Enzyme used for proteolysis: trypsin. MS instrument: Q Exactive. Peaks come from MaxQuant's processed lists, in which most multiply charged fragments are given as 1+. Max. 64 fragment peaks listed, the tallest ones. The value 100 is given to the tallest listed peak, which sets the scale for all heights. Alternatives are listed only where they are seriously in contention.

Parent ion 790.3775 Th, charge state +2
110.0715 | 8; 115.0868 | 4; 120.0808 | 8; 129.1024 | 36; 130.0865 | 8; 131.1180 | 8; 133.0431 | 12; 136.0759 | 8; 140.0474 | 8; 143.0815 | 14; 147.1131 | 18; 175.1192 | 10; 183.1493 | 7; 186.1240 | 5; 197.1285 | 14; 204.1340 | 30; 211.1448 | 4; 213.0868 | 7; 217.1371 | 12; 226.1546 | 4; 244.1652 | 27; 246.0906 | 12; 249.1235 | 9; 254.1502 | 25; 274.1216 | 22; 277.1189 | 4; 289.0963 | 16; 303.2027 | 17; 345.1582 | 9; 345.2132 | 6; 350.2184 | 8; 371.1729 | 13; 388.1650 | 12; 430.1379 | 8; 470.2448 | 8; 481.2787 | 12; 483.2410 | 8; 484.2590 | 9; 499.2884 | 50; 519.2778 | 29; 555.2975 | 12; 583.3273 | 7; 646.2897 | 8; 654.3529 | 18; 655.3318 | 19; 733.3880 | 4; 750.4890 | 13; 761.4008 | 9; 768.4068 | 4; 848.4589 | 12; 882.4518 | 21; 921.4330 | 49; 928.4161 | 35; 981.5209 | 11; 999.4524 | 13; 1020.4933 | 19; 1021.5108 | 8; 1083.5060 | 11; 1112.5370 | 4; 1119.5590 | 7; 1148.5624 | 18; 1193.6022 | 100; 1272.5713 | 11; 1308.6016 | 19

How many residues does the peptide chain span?
It has 14 residues.

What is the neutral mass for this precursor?
The calculation (m/z − 1.00728) × 2 returns 1578.740 Da.

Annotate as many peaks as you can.
921.4330 -> y8; 129.1024 -> y1-H2O; 204.1340 -> y2; 519.2778 -> y5; 244.1652 -> a3; 254.1502 -> b3-H2O; 1308.6016 -> y11; 1020.4933 -> y9; 147.1131 -> y1; 1148.5624 -> y10; 303.2027 -> y3; 133.0431 -> imm(C(cam)); 388.1650 -> internal C(+57.02)QV; 761.4008 -> y7; 646.2897 -> y11-NH3++; 130.0865 -> y1-NH3; 186.1240 -> y2-H2O

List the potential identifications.
GTLC(+57.02)QVC(+57.02)EISEVGK (high, 99%)

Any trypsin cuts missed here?
None.

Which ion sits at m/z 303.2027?
Peak at m/z 303.2027, assigned y3: the last 3 residues (VGK), charge 1+.